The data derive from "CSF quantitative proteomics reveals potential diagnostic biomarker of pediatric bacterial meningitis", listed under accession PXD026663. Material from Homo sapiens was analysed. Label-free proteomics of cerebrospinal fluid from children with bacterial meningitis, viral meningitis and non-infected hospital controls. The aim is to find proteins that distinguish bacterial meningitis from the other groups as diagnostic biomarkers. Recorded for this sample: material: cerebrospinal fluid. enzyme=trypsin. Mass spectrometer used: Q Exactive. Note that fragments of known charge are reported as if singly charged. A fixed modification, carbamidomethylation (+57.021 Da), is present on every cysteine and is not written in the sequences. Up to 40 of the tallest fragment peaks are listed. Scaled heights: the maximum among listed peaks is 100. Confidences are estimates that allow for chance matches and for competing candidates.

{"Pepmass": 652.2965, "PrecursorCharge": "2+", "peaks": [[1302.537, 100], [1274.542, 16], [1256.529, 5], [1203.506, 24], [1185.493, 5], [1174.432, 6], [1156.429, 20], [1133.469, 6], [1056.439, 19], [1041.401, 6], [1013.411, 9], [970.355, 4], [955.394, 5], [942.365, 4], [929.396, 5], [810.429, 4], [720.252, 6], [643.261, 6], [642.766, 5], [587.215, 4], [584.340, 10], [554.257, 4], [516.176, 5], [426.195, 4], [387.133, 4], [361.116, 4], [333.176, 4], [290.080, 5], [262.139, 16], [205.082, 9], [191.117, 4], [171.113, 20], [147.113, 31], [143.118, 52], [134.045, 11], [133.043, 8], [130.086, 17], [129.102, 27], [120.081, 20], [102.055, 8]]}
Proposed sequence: AVGDKLPECEAD - likely, 80%; else anything else - unlikely, 20%
Fragment ions:
a2: 143.12
b2: 171.11
y1: 134.05
b6: 584.34
y2: 205.08
imm(E): 102.06
imm(C(cam)): 133.04
y6: 720.25
y10: 1133.47
internal-PECE: 516.18
internal-PEC: 387.13
b8: 810.43
internal-CEA: 361.12
internal-PECEA: 587.22